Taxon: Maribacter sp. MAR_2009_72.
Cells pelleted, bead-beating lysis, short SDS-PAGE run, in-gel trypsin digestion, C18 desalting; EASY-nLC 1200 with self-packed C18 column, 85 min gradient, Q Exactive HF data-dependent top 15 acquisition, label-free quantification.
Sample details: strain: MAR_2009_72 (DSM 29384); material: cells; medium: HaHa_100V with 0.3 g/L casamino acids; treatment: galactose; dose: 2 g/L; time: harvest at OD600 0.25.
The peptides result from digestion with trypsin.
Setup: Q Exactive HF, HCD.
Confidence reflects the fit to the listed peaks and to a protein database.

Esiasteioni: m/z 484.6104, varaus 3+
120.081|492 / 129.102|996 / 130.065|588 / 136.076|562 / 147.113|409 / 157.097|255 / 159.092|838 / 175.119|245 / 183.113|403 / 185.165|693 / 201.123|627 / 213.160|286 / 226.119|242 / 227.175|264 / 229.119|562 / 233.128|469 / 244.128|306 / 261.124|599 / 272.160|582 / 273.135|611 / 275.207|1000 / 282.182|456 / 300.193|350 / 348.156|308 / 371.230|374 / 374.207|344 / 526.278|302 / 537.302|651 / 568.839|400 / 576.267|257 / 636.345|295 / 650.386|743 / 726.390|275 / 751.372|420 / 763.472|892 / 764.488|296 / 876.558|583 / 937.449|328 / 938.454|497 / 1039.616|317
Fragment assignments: y1 +K at 147.113, y2 +K at 275.207, y4 +FD at 537.302, y5 +L at 650.386, y6 +L at 763.472, y7 +I at 876.558, y8 +Y at 1039.616, y9²⁺ +P at 568.839, b2 +LD at 229.119, b5 +SPY at 576.267, y1-H2O at 129.102, a2 at 201.123, int. SPY at 348.156, int. PYI at 374.207, immonium F at 120.081, immonium Y at 136.076
Call: LDSPYILLFDKK [0.99]
Monoisotopic mass: 1450.8072 Da | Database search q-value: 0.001 | Neutral mass: 1450.809 Da | Cleavage: one end was not made by the enzyme